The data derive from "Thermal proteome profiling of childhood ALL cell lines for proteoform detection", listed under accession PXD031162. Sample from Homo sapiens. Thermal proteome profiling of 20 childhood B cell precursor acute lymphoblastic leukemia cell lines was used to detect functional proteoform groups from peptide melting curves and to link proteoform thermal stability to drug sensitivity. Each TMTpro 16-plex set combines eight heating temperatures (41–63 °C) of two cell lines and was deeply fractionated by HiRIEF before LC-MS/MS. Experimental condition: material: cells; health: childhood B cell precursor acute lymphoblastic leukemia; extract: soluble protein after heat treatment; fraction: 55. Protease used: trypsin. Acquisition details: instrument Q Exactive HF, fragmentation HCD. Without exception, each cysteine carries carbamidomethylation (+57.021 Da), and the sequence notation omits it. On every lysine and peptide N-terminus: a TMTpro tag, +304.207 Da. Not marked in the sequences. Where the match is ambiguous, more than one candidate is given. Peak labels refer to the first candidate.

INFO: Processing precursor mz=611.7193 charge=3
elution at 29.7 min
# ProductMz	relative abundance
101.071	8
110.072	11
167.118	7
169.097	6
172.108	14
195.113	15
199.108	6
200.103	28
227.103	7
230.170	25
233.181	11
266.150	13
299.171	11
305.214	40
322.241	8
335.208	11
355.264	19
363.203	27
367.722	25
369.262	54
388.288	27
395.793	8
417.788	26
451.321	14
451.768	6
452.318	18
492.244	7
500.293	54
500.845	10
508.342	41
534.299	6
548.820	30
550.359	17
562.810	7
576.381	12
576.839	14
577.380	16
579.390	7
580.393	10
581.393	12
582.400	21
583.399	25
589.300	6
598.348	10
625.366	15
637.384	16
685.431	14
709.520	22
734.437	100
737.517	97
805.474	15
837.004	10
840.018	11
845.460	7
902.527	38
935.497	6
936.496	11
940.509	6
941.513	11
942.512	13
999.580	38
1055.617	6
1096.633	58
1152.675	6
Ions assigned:
* 451.321 = y1 +K
* 508.342 = y2 +G
* 637.384 = y3 +E
* 734.437 = y4 +P
* 367.722 = y4++
* 805.474 = y5 +A
* 902.527 = y6 +P
* 451.768 = y6++
* 999.580 = y7 +P
* 500.293 = y7++
* 1096.633 = y8 +P
* 548.820 = y8++
* 737.517 = b1 +K
* 369.262 = b1++
* 417.788 = b2++ +P
* 550.359 = b5++ +PPA
* 709.520 = a1
* 167.118 = internal-PP-CO
* 169.097 = internal-PA
* 195.113 = internal-PP
* 199.108 = internal-PE-CO
* 227.103 = internal-PE
* 266.150 = internal-PPA
* 363.203 = internal-PPPA
* 492.244 = internal-PPAPE
* 589.300 = internal-PPPAPE
* 305.214 = cleaved tag
Suggested sequence: KPPPAPEGK
Match probability: 99%
Could also be: none
Chemical formula: C66[13C]21H144N14[15N]6O21; Monoisotopic mass: 1832.1342 Da; Precursor mass error: +1.0 ppm; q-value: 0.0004; From protein: La-related protein 1 (LARP1, Q6PKG0); Location: 28-36; Organism: Homo sapiens